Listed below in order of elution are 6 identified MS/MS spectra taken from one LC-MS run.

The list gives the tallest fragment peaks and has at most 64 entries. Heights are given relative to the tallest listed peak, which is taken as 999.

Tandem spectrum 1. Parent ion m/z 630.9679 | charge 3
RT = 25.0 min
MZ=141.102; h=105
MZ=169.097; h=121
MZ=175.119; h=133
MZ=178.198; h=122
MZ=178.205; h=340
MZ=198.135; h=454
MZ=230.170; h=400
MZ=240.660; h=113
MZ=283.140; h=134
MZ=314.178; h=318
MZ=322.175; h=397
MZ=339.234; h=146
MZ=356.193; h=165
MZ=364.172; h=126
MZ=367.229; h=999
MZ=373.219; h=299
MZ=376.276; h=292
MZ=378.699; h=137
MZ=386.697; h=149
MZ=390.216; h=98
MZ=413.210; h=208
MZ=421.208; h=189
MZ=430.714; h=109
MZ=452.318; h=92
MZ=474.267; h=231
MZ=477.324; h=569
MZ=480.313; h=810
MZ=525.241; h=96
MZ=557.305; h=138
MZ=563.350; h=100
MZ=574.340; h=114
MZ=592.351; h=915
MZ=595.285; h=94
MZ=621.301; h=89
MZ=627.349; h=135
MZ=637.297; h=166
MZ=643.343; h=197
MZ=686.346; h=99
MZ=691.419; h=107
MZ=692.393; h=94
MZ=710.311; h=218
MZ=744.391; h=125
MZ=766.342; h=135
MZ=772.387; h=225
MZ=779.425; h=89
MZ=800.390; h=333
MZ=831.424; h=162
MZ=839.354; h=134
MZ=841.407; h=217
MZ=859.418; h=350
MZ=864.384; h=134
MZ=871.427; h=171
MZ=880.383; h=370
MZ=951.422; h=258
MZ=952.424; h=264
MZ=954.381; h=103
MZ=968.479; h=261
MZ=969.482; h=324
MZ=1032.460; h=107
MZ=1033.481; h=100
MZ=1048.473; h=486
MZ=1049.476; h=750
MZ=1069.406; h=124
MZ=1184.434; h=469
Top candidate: [TMT6plex]-HLM[Dioxidation]ESPANEM[Oxidation]TPTR (probable)
Molecular formula: C74[13C]4H128N21[15N]O28S2
Theoretical neutral mass: 1889.8814 Da
Precursor mass error: +0.2 ppm
Matched intensity: 44%
Bonds covered: 10 of 13
From protein: Cytosol aminopeptidase (Lap3, Q9CPY7)
Annotated peaks:
MZ=141.102; h=105; annotation=?
MZ=169.097; h=121; annotation=?
MZ=175.119; h=133; annotation=y1
MZ=178.198; h=122; annotation=?
MZ=178.205; h=340; annotation=?
MZ=198.135; h=454; annotation=?
MZ=230.170; h=400; annotation=intact tag
MZ=240.660; h=113; annotation=b2²⁺
MZ=283.140; h=134; annotation=PAN internal
MZ=314.178; h=318; annotation=?
MZ=322.175; h=397; annotation=b3²⁺
MZ=339.234; h=146; annotation=a1
MZ=356.193; h=165; annotation=y3-NH3
MZ=364.172; h=126; annotation=?
MZ=367.229; h=999; annotation=b1
MZ=373.219; h=299; annotation=y3
MZ=376.276; h=292; annotation=?
MZ=378.699; h=137; annotation=?
MZ=386.697; h=149; annotation=b4²⁺
MZ=390.216; h=98; annotation=?
MZ=413.210; h=208; annotation=?
MZ=421.208; h=189; annotation=b5-H2O²⁺
MZ=430.714; h=109; annotation=?
MZ=452.318; h=92; annotation=a2
MZ=474.267; h=231; annotation=y4
MZ=477.324; h=569; annotation=?
MZ=480.313; h=810; annotation=b2
MZ=525.241; h=96; annotation=?
MZ=557.305; h=138; annotation=y5-CH4SO
MZ=563.350; h=100; annotation=?
MZ=574.340; h=114; annotation=?
MZ=592.351; h=915; annotation=?
MZ=595.285; h=94; annotation=?
MZ=621.301; h=89; annotation=y5
MZ=627.349; h=135; annotation=?
MZ=637.297; h=166; annotation=?
MZ=643.343; h=197; annotation=b3
MZ=686.346; h=99; annotation=y6-CH4SO
MZ=691.419; h=107; annotation=?
MZ=692.393; h=94; annotation=?
MZ=710.311; h=218; annotation=?
MZ=744.391; h=125; annotation=a4
MZ=766.342; h=135; annotation=?
MZ=772.387; h=225; annotation=b4
MZ=779.425; h=89; annotation=?
MZ=800.390; h=333; annotation=y7-CH4SO
MZ=831.424; h=162; annotation=a5
MZ=839.354; h=134; annotation=?
MZ=841.407; h=217; annotation=b5-H2O
MZ=859.418; h=350; annotation=b5
MZ=864.384; h=134; annotation=y7
MZ=871.427; h=171; annotation=y8-CH4SO
MZ=880.383; h=370; annotation=?
MZ=951.422; h=258; annotation=?
MZ=952.424; h=264; annotation=?
MZ=954.381; h=103; annotation=?
MZ=968.479; h=261; annotation=y9-CH4SO
MZ=969.482; h=324; annotation=?
MZ=1032.460; h=107; annotation=?
MZ=1033.481; h=100; annotation=?
MZ=1048.473; h=486; annotation=?
MZ=1049.476; h=750; annotation=?
MZ=1069.406; h=124; annotation=?
MZ=1184.434; h=469; annotation=?

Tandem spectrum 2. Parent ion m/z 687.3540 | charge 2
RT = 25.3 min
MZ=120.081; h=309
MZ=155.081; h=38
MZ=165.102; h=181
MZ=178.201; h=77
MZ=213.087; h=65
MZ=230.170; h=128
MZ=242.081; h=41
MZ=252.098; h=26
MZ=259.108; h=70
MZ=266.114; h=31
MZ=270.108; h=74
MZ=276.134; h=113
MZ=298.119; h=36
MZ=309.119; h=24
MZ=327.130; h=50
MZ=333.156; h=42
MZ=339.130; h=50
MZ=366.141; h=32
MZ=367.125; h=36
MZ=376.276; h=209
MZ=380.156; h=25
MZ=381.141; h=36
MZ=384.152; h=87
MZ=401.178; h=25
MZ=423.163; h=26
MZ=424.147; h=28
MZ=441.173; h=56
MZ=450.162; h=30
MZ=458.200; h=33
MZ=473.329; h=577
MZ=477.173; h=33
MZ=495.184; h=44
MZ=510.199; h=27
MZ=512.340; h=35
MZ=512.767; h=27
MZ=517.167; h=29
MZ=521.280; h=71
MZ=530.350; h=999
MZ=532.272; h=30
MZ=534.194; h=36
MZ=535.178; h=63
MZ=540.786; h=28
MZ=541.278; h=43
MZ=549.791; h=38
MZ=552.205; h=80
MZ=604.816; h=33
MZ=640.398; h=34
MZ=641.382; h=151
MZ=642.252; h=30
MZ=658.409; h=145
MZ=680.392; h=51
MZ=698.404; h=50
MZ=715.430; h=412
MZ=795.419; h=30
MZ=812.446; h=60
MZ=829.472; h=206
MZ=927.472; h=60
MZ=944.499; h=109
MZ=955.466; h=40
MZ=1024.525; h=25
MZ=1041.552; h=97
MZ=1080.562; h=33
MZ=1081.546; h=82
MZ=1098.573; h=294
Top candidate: FQGPDNGQGPK[TMT6plex] (secure)
Molecular formula: C57[13C]4H93N16[15N]O19
Theoretical neutral mass: 1372.6938 Da
Precursor mass error: -0.3 ppm
Matched intensity: 79%
Bonds covered: 9 of 10
From protein: Thioredoxin-like protein 1 (Txnl1, Q8CDN6)
Annotated peaks:
MZ=120.081; h=309; annotation=imm F
MZ=155.081; h=38; annotation=GP internal
MZ=165.102; h=181; annotation=?
MZ=178.201; h=77; annotation=?
MZ=213.087; h=65; annotation=PD internal
MZ=230.170; h=128; annotation=intact tag
MZ=242.081; h=41; annotation=?
MZ=252.098; h=26; annotation=?
MZ=259.108; h=70; annotation=b2-NH3
MZ=266.114; h=31; annotation=?
MZ=270.108; h=74; annotation=GPD internal
MZ=276.134; h=113; annotation=b2
MZ=298.119; h=36; annotation=?
MZ=309.119; h=24; annotation=?
MZ=327.130; h=50; annotation=PDN internal
MZ=333.156; h=42; annotation=b3
MZ=339.130; h=50; annotation=?
MZ=366.141; h=32; annotation=?
MZ=367.125; h=36; annotation=?
MZ=376.276; h=209; annotation=y1
MZ=380.156; h=25; annotation=?
MZ=381.141; h=36; annotation=?
MZ=384.152; h=87; annotation=GPDN internal
MZ=401.178; h=25; annotation=?
MZ=423.163; h=26; annotation=?
MZ=424.147; h=28; annotation=?
MZ=441.173; h=56; annotation=?
MZ=450.162; h=30; annotation=?
MZ=458.200; h=33; annotation=?
MZ=473.329; h=577; annotation=y2
MZ=477.173; h=33; annotation=?
MZ=495.184; h=44; annotation=?
MZ=510.199; h=27; annotation=?
MZ=512.340; h=35; annotation=y3-H2O
MZ=512.767; h=27; annotation=y8-NH3²⁺
MZ=517.167; h=29; annotation=?
MZ=521.280; h=71; annotation=y8²⁺
MZ=530.350; h=999; annotation=y3
MZ=532.272; h=30; annotation=?
MZ=534.194; h=36; annotation=?
MZ=535.178; h=63; annotation=?
MZ=540.786; h=28; annotation=y9-H2O²⁺
MZ=541.278; h=43; annotation=y9-NH3²⁺
MZ=549.791; h=38; annotation=y9²⁺
MZ=552.205; h=80; annotation=?
MZ=604.816; h=33; annotation=y10-H2O²⁺
MZ=640.398; h=34; annotation=y4-H2O
MZ=641.382; h=151; annotation=y4-NH3
MZ=642.252; h=30; annotation=b6-NH3
MZ=658.409; h=145; annotation=y4
MZ=680.392; h=51; annotation=?
MZ=698.404; h=50; annotation=y5-NH3
MZ=715.430; h=412; annotation=y5
MZ=795.419; h=30; annotation=?
MZ=812.446; h=60; annotation=y6-NH3
MZ=829.472; h=206; annotation=y6
MZ=927.472; h=60; annotation=y7-NH3
MZ=944.499; h=109; annotation=y7
MZ=955.466; h=40; annotation=?
MZ=1024.525; h=25; annotation=y8-NH3
MZ=1041.552; h=97; annotation=y8
MZ=1080.562; h=33; annotation=y9-H2O
MZ=1081.546; h=82; annotation=y9-NH3
MZ=1098.573; h=294; annotation=y9

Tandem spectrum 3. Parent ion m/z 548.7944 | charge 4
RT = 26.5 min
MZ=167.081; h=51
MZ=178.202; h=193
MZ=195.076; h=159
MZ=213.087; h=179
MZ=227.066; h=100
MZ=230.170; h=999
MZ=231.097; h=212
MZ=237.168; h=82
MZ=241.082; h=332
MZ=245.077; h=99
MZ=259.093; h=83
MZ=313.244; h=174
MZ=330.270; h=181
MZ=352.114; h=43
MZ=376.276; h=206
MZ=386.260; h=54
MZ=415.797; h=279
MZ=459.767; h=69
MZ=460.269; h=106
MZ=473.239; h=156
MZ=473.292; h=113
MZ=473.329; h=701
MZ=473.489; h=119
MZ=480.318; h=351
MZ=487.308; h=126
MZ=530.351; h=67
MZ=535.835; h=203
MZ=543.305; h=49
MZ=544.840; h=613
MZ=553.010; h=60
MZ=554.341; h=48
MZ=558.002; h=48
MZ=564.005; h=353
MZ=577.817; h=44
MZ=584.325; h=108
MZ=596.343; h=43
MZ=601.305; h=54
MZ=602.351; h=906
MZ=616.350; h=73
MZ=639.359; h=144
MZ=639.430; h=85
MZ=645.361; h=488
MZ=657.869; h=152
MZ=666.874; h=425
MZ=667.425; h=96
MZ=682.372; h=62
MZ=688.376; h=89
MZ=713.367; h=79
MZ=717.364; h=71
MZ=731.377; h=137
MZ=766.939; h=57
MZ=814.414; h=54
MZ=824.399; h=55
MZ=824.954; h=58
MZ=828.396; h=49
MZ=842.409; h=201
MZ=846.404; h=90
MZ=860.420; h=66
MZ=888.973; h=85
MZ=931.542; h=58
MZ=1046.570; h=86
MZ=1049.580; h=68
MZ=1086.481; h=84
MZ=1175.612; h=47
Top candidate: EEEDK[TMT6plex]EDEEK[TMT6plex]PK[TMT6plex] (secure)
Molecular formula: C85[13C]12H157N18[15N]3O35
Theoretical neutral mass: 2191.1465 Da
Precursor mass error: +0.9 ppm
Matched intensity: 70%
Bonds covered: 10 of 11
From protein: Heat shock protein HSP 90-beta (Hsp90ab1, P11499)
Annotated peaks:
MZ=167.081; h=51; annotation=?
MZ=178.202; h=193; annotation=?
MZ=195.076; h=159; annotation=?
MZ=213.087; h=179; annotation=?
MZ=227.066; h=100; annotation=ED-H2O internal
MZ=230.170; h=999; annotation=intact tag
MZ=231.097; h=212; annotation=a2
MZ=237.168; h=82; annotation=y2²⁺
MZ=241.082; h=332; annotation=b2-H2O
MZ=245.077; h=99; annotation=ED internal
MZ=259.093; h=83; annotation=b2
MZ=313.244; h=174; annotation=?
MZ=330.270; h=181; annotation=?
MZ=352.114; h=43; annotation=?
MZ=376.276; h=206; annotation=y1
MZ=386.260; h=54; annotation=?
MZ=415.797; h=279; annotation=y3²⁺
MZ=459.767; h=69; annotation=?
MZ=460.269; h=106; annotation=?
MZ=473.239; h=156; annotation=?
MZ=473.292; h=113; annotation=DK[TMT6plex] internal
MZ=473.329; h=701; annotation=y2
MZ=473.489; h=119; annotation=?
MZ=480.318; h=351; annotation=y4²⁺
MZ=487.308; h=126; annotation=K[TMT6plex]E internal
MZ=530.351; h=67; annotation=?
MZ=535.835; h=203; annotation=y5-H2O²⁺
MZ=543.305; h=49; annotation=?
MZ=544.840; h=613; annotation=y5²⁺
MZ=553.010; h=60; annotation=?
MZ=554.341; h=48; annotation=?
MZ=558.002; h=48; annotation=?
MZ=564.005; h=353; annotation=y8³⁺
MZ=577.817; h=44; annotation=?
MZ=584.325; h=108; annotation=?
MZ=596.343; h=43; annotation=?
MZ=601.305; h=54; annotation=?
MZ=602.351; h=906; annotation=y6²⁺
MZ=616.350; h=73; annotation=EEK[TMT6plex] internal
MZ=639.359; h=144; annotation=?
MZ=639.430; h=85; annotation=?
MZ=645.361; h=488; annotation=y10³⁺
MZ=657.869; h=152; annotation=y7-H2O²⁺
MZ=666.874; h=425; annotation=y7²⁺
MZ=667.425; h=96; annotation=?
MZ=682.372; h=62; annotation=?
MZ=688.376; h=89; annotation=y11³⁺
MZ=713.367; h=79; annotation=?
MZ=717.364; h=71; annotation=DK[TMT6plex]ED internal
MZ=731.377; h=137; annotation=EEDK[TMT6plex] internal
MZ=766.939; h=57; annotation=?
MZ=814.414; h=54; annotation=?
MZ=824.399; h=55; annotation=?
MZ=824.954; h=58; annotation=?
MZ=828.396; h=49; annotation=?
MZ=842.409; h=201; annotation=b5-H2O
MZ=846.404; h=90; annotation=?
MZ=860.420; h=66; annotation=b5
MZ=888.973; h=85; annotation=?
MZ=931.542; h=58; annotation=?
MZ=1046.570; h=86; annotation=?
MZ=1049.580; h=68; annotation=?
MZ=1086.481; h=84; annotation=b7-H2O
MZ=1175.612; h=47; annotation=?

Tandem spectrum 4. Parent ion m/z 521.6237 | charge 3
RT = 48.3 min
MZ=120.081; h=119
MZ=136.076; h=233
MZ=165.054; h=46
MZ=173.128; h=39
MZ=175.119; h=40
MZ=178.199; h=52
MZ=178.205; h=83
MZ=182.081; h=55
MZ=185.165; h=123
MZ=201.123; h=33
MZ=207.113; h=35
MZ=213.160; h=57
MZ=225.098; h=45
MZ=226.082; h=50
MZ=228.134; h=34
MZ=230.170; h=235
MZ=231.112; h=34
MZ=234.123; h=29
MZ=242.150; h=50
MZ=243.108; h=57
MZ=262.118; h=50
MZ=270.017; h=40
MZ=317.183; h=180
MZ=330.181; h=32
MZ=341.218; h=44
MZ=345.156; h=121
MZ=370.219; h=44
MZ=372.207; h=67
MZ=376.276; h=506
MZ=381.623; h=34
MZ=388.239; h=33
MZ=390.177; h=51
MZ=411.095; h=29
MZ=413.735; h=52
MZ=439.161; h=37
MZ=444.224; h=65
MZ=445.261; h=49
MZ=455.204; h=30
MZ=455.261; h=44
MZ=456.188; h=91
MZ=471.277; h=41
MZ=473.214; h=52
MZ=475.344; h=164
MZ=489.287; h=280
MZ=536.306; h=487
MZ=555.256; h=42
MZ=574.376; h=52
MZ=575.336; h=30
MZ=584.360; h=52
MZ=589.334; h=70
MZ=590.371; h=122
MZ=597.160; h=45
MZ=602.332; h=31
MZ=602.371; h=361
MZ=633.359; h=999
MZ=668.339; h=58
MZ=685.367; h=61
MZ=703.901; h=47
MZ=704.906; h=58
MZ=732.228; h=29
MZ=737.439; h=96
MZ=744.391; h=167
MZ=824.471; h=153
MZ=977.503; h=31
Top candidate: VLQNFTVQPC[Carbamidomethyl]K[TMT6plex] (secure)
Molecular formula: C67[13C]4H116N17[15N]O19S
Theoretical neutral mass: 1561.8489 Da
Precursor mass error: +0.2 ppm
Matched intensity: 52%
Bonds covered: 7 of 10
From protein: Cytochrome P450 3A13 (Cyp3a13, Q64464)
Annotated peaks:
MZ=120.081; h=119; annotation=imm F
MZ=136.076; h=233; annotation=?
MZ=165.054; h=46; annotation=?
MZ=173.128; h=39; annotation=TV-CO internal
MZ=175.119; h=40; annotation=?
MZ=178.199; h=52; annotation=?
MZ=178.205; h=83; annotation=?
MZ=182.081; h=55; annotation=?
MZ=185.165; h=123; annotation=a2
MZ=201.123; h=33; annotation=TV internal
MZ=207.113; h=35; annotation=?
MZ=213.160; h=57; annotation=b2
MZ=225.098; h=45; annotation=?
MZ=226.082; h=50; annotation=?
MZ=228.134; h=34; annotation=VQ internal
MZ=230.170; h=235; annotation=intact tag
MZ=231.112; h=34; annotation=?
MZ=234.123; h=29; annotation=NF-CO internal
MZ=242.150; h=50; annotation=LQ internal
MZ=243.108; h=57; annotation=QN internal
MZ=262.118; h=50; annotation=NF internal
MZ=270.017; h=40; annotation=?
MZ=317.183; h=180; annotation=y3²⁺
MZ=330.181; h=32; annotation=?
MZ=341.218; h=44; annotation=b3
MZ=345.156; h=121; annotation=?
MZ=370.219; h=44; annotation=?
MZ=372.207; h=67; annotation=?
MZ=376.276; h=506; annotation=y1
MZ=381.623; h=34; annotation=?
MZ=388.239; h=33; annotation=?
MZ=390.177; h=51; annotation=QNF internal
MZ=411.095; h=29; annotation=?
MZ=413.735; h=52; annotation=?
MZ=439.161; h=37; annotation=?
MZ=444.224; h=65; annotation=?
MZ=445.261; h=49; annotation=?
MZ=455.204; h=30; annotation=?
MZ=455.261; h=44; annotation=b4
MZ=456.188; h=91; annotation=?
MZ=471.277; h=41; annotation=?
MZ=473.214; h=52; annotation=?
MZ=475.344; h=164; annotation=?
MZ=489.287; h=280; annotation=?
MZ=536.306; h=487; annotation=y2
MZ=555.256; h=42; annotation=?
MZ=574.376; h=52; annotation=?
MZ=575.336; h=30; annotation=?
MZ=584.360; h=52; annotation=?
MZ=589.334; h=70; annotation=?
MZ=590.371; h=122; annotation=?
MZ=597.160; h=45; annotation=?
MZ=602.332; h=31; annotation=b5
MZ=602.371; h=361; annotation=?
MZ=633.359; h=999; annotation=y3
MZ=668.339; h=58; annotation=?
MZ=685.367; h=61; annotation=b6-H2O
MZ=703.901; h=47; annotation=?
MZ=704.906; h=58; annotation=?
MZ=732.228; h=29; annotation=?
MZ=737.439; h=96; annotation=?
MZ=744.391; h=167; annotation=y4-NH3
MZ=824.471; h=153; annotation=?
MZ=977.503; h=31; annotation=?

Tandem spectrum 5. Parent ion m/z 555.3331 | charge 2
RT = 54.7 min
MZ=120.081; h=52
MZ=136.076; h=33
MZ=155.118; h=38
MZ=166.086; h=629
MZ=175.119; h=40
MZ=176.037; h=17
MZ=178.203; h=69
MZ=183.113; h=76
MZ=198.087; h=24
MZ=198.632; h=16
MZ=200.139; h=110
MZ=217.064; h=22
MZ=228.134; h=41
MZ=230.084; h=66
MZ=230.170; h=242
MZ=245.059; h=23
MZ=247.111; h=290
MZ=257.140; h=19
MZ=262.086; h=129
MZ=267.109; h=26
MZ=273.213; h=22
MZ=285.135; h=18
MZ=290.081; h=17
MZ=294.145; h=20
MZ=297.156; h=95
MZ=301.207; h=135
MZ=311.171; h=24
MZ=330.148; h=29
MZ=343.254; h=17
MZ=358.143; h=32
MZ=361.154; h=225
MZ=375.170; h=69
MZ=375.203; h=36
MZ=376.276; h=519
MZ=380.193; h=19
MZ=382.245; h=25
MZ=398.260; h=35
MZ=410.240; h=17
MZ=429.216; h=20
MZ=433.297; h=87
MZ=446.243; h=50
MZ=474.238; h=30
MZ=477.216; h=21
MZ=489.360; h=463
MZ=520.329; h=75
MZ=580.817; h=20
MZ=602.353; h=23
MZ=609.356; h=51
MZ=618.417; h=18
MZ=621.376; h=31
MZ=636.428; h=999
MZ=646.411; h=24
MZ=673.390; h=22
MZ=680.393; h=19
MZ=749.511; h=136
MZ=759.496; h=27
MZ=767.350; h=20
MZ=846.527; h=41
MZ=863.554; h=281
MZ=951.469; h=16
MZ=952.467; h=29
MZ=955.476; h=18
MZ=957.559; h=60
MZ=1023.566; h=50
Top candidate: VM[Oxidation]NIFLK[TMT6plex] (secure)
Molecular formula: C49[13C]4H89N10[15N]O12S
Theoretical neutral mass: 1108.6517 Da
Precursor mass error: -0.1 ppm
Matched intensity: 66%
Bonds covered: 5 of 6
From protein: Complement C3 (C3, P01027)
Annotated peaks:
MZ=120.081; h=52; annotation=imm F
MZ=136.076; h=33; annotation=?
MZ=155.118; h=38; annotation=?
MZ=166.086; h=629; annotation=?
MZ=175.119; h=40; annotation=?
MZ=176.037; h=17; annotation=?
MZ=178.203; h=69; annotation=?
MZ=183.113; h=76; annotation=b2-CH4SO
MZ=198.087; h=24; annotation=?
MZ=198.632; h=16; annotation=?
MZ=200.139; h=110; annotation=NI-CO internal
MZ=217.064; h=22; annotation=?
MZ=228.134; h=41; annotation=NI internal
MZ=230.084; h=66; annotation=?
MZ=230.170; h=242; annotation=intact tag
MZ=245.059; h=23; annotation=?
MZ=247.111; h=290; annotation=b2
MZ=257.140; h=19; annotation=?
MZ=262.086; h=129; annotation=M[Oxidation]N internal
MZ=267.109; h=26; annotation=?
MZ=273.213; h=22; annotation=?
MZ=285.135; h=18; annotation=?
MZ=290.081; h=17; annotation=?
MZ=294.145; h=20; annotation=?
MZ=297.156; h=95; annotation=b3-CH4SO
MZ=301.207; h=135; annotation=?
MZ=311.171; h=24; annotation=?
MZ=330.148; h=29; annotation=?
MZ=343.254; h=17; annotation=?
MZ=358.143; h=32; annotation=?
MZ=361.154; h=225; annotation=b3
MZ=375.170; h=69; annotation=M[Oxidation]NI internal
MZ=375.203; h=36; annotation=NIF internal
MZ=376.276; h=519; annotation=y1
MZ=380.193; h=19; annotation=?
MZ=382.245; h=25; annotation=?
MZ=398.260; h=35; annotation=?
MZ=410.240; h=17; annotation=b4-CH4SO
MZ=429.216; h=20; annotation=?
MZ=433.297; h=87; annotation=?
MZ=446.243; h=50; annotation=a4
MZ=474.238; h=30; annotation=b4
MZ=477.216; h=21; annotation=?
MZ=489.360; h=463; annotation=y2
MZ=520.329; h=75; annotation=?
MZ=580.817; h=20; annotation=?
MZ=602.353; h=23; annotation=?
MZ=609.356; h=51; annotation=?
MZ=618.417; h=18; annotation=y3-H2O
MZ=621.376; h=31; annotation=?
MZ=636.428; h=999; annotation=y3
MZ=646.411; h=24; annotation=?
MZ=673.390; h=22; annotation=?
MZ=680.393; h=19; annotation=?
MZ=749.511; h=136; annotation=y4
MZ=759.496; h=27; annotation=?
MZ=767.350; h=20; annotation=?
MZ=846.527; h=41; annotation=y5-NH3
MZ=863.554; h=281; annotation=y5
MZ=951.469; h=16; annotation=?
MZ=952.467; h=29; annotation=?
MZ=955.476; h=18; annotation=?
MZ=957.559; h=60; annotation=?
MZ=1023.566; h=50; annotation=?

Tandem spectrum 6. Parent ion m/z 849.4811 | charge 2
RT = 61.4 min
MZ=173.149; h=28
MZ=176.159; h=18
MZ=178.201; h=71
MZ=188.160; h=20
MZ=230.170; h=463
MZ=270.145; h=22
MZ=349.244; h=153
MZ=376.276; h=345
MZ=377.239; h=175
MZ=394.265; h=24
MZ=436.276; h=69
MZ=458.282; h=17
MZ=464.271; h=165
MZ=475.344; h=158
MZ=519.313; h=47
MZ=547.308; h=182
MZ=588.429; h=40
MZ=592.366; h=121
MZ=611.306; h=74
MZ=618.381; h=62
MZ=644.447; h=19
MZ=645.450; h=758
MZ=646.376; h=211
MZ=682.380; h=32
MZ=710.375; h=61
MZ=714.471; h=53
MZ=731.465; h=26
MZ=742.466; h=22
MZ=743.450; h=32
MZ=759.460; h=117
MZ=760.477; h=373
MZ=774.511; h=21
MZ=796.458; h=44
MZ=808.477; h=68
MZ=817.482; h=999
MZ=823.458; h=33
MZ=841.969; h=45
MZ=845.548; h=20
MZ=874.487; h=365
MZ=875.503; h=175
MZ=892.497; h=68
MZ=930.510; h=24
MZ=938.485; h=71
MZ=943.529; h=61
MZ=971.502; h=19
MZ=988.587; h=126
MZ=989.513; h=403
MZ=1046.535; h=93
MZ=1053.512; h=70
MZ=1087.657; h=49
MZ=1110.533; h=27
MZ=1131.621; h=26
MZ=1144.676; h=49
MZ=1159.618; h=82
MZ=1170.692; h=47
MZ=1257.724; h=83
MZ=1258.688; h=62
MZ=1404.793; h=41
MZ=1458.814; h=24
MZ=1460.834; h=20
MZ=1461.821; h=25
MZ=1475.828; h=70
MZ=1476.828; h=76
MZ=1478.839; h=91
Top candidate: [TMT6plex]-FSM[Oxidation]VIDN[Deamidated]GIVK[TMT6plex] (secure)
Molecular formula: C71[13C]8H130N14[15N]2O22S
Theoretical neutral mass: 1696.9475 Da
Precursor mass error: +0.1 ppm
Matched intensity: 82%
Bonds covered: 10 of 10
From protein: Peroxiredoxin-5, mitochondrial (Prdx5, P99029)
Annotated peaks:
MZ=173.149; h=28; annotation=?
MZ=176.159; h=18; annotation=?
MZ=178.201; h=71; annotation=?
MZ=188.160; h=20; annotation=?
MZ=230.170; h=463; annotation=intact tag
MZ=270.145; h=22; annotation=?
MZ=349.244; h=153; annotation=a1
MZ=376.276; h=345; annotation=y1
MZ=377.239; h=175; annotation=b1
MZ=394.265; h=24; annotation=?
MZ=436.276; h=69; annotation=a2
MZ=458.282; h=17; annotation=?
MZ=464.271; h=165; annotation=b2
MZ=475.344; h=158; annotation=y2
MZ=519.313; h=47; annotation=?
MZ=547.308; h=182; annotation=b3-CH4SO
MZ=588.429; h=40; annotation=y3
MZ=592.366; h=121; annotation=?
MZ=611.306; h=74; annotation=b3
MZ=618.381; h=62; annotation=?
MZ=644.447; h=19; annotation=?
MZ=645.450; h=758; annotation=y4
MZ=646.376; h=211; annotation=b4-CH4SO
MZ=682.380; h=32; annotation=a4
MZ=710.375; h=61; annotation=b4
MZ=714.471; h=53; annotation=?
MZ=731.465; h=26; annotation=?
MZ=742.466; h=22; annotation=?
MZ=743.450; h=32; annotation=y5-NH3
MZ=759.460; h=117; annotation=b5-CH4SO
MZ=760.477; h=373; annotation=y5
MZ=774.511; h=21; annotation=?
MZ=796.458; h=44; annotation=?
MZ=808.477; h=68; annotation=?
MZ=817.482; h=999; annotation=prec-CH4SO²⁺
MZ=823.458; h=33; annotation=b5
MZ=841.969; h=45; annotation=?
MZ=845.548; h=20; annotation=?
MZ=874.487; h=365; annotation=b6-CH4SO
MZ=875.503; h=175; annotation=y6
MZ=892.497; h=68; annotation=?
MZ=930.510; h=24; annotation=?
MZ=938.485; h=71; annotation=b6
MZ=943.529; h=61; annotation=?
MZ=971.502; h=19; annotation=?
MZ=988.587; h=126; annotation=y7
MZ=989.513; h=403; annotation=b7-CH4SO
MZ=1046.535; h=93; annotation=b8-CH4SO
MZ=1053.512; h=70; annotation=b7
MZ=1087.657; h=49; annotation=y8
MZ=1110.533; h=27; annotation=b8
MZ=1131.621; h=26; annotation=?
MZ=1144.676; h=49; annotation=?
MZ=1159.618; h=82; annotation=b9-CH4SO
MZ=1170.692; h=47; annotation=y9-CH4SO
MZ=1257.724; h=83; annotation=y10-CH4SO
MZ=1258.688; h=62; annotation=b10-CH4SO
MZ=1404.793; h=41; annotation=?
MZ=1458.814; h=24; annotation=?
MZ=1460.834; h=20; annotation=?
MZ=1461.821; h=25; annotation=?
MZ=1475.828; h=70; annotation=?
MZ=1476.828; h=76; annotation=?
MZ=1478.839; h=91; annotation=?

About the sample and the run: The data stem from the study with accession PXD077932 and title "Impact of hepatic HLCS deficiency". Source organism: Mus musculus. Recorded for this sample: run type: fraction series; material: liver; genotype: Hlcs floxed; time: 24 h fasted; tmt mix: eGFP-injected control and iCre-injected Hlcs liver knockout; fraction: 7. The digesting enzyme was trypsin. Fragmentation by HCD; spectra measured on Orbitrap Fusion Lumos.